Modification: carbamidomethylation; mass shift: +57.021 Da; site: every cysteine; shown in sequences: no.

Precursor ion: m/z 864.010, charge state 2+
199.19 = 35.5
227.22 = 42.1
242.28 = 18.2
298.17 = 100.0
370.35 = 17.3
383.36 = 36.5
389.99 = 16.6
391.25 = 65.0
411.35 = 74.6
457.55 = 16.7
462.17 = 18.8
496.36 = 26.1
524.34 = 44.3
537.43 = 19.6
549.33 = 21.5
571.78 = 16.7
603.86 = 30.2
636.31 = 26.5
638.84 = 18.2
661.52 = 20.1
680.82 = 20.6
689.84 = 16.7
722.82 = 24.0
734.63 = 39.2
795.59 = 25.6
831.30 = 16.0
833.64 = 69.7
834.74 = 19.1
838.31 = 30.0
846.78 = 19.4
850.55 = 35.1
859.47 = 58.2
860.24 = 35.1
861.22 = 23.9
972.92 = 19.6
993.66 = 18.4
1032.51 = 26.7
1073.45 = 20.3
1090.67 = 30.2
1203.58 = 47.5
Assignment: LIALILQEVGQSAPFK
Confidence in the match: 0.99
Runners-up: none found
Modifications: none | Formula: C81H135N19O22 | Intensity explained: 55% | Bonds covered: 10 of 15 | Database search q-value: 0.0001 | Precursor neutral mass: 1726.005 Da
Annotated peaks: [(199.19, "a2+"), (227.22, "b2+"), (298.17, "b3+"), (383.36, "a4+"), (391.25, "y3+"), (411.35, "b4+"), (462.17, "y4+"), (496.36, "a5+"), (524.34, "b5+"), (549.33, "y5+"), (734.63, "y7+"), (833.64, "y8+"), (834.74, "y8+ isotope"), (993.66, "b9+"), (1090.67, "y10+"), (1203.58, "y11+")]

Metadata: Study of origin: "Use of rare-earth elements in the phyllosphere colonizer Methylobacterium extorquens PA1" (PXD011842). The analysed material came from Methylorubrum extorquens PA1. Cleavage enzyme: trypsin. Mass spectrometer Orbitrap Fusion, fragmentation HCD. Expect fragment mass errors of up to 0.5 m/z.